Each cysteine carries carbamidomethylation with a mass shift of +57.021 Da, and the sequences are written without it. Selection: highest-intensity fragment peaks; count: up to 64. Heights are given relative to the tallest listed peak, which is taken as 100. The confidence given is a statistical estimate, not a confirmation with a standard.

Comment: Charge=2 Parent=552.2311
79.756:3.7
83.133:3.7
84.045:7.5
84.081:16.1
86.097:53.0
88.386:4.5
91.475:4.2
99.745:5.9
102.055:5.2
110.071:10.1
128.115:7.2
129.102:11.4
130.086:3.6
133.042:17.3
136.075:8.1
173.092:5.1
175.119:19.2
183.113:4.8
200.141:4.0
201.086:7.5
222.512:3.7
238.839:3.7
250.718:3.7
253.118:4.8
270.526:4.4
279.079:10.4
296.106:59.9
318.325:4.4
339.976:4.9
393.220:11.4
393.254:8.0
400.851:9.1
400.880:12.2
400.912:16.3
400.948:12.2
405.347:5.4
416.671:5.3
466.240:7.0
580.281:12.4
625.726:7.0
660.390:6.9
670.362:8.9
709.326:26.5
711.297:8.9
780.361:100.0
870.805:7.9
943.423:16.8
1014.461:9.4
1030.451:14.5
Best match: CYAENYQR
Chance of being right: 99%
Chemical formula: C46H66N14O16S
Calculated mass: 1102.4502 Da
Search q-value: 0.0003
Assignments: y1 (175.119), y3 (466.240), y4 (580.281), y5 (709.326), y6 (780.361), y7 (943.423), a1 (133.042), a2 (296.106), internal AE-CO (173.092), internal AE (201.086), E-H2O immonium (84.045), E immonium (102.055), Y immonium (136.075)

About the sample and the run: Organism: Schistosoma mansoni. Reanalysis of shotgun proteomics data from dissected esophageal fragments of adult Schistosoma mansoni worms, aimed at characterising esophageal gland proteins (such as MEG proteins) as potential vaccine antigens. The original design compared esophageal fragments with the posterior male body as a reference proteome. Recorded for this sample: material: esophageal fragment of adult worm; time: adult, 45 days after mouse infection. Enzyme used for proteolysis: trypsin. Instrument used: Q Exactive HF.